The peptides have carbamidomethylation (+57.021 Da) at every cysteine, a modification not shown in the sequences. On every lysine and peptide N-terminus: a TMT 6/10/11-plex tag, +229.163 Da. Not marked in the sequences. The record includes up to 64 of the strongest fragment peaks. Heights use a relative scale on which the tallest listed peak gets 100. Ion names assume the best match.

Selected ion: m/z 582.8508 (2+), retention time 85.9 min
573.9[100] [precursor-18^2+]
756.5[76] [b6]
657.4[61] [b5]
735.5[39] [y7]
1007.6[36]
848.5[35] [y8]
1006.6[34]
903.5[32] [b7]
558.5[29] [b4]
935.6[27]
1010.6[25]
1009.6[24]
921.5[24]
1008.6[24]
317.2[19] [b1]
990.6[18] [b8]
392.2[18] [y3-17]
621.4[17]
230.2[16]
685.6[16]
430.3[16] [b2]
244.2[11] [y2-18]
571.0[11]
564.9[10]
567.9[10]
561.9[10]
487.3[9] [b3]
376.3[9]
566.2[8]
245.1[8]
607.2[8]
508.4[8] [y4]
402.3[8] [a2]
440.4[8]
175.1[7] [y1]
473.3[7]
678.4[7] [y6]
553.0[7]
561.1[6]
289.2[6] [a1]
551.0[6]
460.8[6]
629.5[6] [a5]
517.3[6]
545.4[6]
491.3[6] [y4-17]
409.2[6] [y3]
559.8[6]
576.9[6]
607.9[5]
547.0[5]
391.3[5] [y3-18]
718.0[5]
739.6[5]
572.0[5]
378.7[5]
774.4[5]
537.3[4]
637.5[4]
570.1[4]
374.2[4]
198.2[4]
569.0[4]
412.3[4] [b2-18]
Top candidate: SLGAVVFSR - confident, 99%
Molecular formula: C50[13C]4H90N13[15N]O14
Calculated monoisotopic mass: 1163.6865 Da
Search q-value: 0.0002
Species: Homo sapiens
Order not shown by the fragments: none

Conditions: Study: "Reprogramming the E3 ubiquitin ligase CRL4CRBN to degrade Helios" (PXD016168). This one is from Homo sapiens. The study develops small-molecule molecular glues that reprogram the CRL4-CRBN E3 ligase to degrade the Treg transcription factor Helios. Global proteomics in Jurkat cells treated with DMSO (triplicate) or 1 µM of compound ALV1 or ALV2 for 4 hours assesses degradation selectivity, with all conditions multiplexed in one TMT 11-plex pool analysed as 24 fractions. Recorded for this sample: run type: fraction series; strain: Jurkat; material: cells; health: T-cell acute lymphoblastic leukemia cell line; time: 4 hours; tmt channels: vehicle (DMSO) x3, ALV1 1 µM, ALV2 1 µM; fraction: 9. Digested with trypsin. Spectra from Orbitrap Fusion Lumos, fragmentation method CID. Fragment tolerance: 0.5 m/z.